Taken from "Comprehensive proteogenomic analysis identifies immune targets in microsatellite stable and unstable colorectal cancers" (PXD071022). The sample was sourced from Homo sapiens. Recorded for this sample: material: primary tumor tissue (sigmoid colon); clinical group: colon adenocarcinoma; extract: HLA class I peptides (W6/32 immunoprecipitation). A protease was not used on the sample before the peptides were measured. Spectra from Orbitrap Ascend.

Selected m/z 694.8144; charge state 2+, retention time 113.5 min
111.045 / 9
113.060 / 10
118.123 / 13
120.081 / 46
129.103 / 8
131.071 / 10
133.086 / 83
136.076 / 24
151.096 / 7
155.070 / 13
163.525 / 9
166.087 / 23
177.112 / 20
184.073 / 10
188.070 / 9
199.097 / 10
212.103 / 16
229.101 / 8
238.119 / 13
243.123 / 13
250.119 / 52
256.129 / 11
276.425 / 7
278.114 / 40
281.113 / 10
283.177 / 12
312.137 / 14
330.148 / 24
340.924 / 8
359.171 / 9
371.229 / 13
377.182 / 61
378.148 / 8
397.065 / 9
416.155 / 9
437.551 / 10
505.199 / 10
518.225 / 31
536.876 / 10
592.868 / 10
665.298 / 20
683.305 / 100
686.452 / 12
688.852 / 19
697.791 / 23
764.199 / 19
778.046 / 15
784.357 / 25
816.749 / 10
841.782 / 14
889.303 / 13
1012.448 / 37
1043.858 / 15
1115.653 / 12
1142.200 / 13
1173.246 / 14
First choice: NYVPMTPGTFDF
ID confidence: secure
Modified residues: none
Theoretical neutral mass: 1387.6118 Da
Share of listed intensity explained: 51%
Cleavages seen: 6 of 11
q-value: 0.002
From protein: GRB2-associated-binding protein 1 (GAB1, Q13480)
Protein's organism: Homo sapiens
Measured neutral mass: 1387.614 Da
Residues whose order the peaks leave open: N1-Y2, P4-M5, P7-F10
Peak annotations: 166.087 [y1], 281.113 [y2], 683.305 [y6], 784.357 [y7], 1012.448 [y9], 278.114 [b2], 377.182 [b3], 665.298 [y6-H2O], 359.171 [b3-H2O], 250.119 [a2], 229.101 [int. PM], 238.119 [int. TPG-H2O], 256.129 [int. TPG], 312.137 [int. PMT-H2O], 330.148 [int. PMT], 518.225 [int. PGTFD], 120.081 [imm(F)], 136.076 [imm(Y)]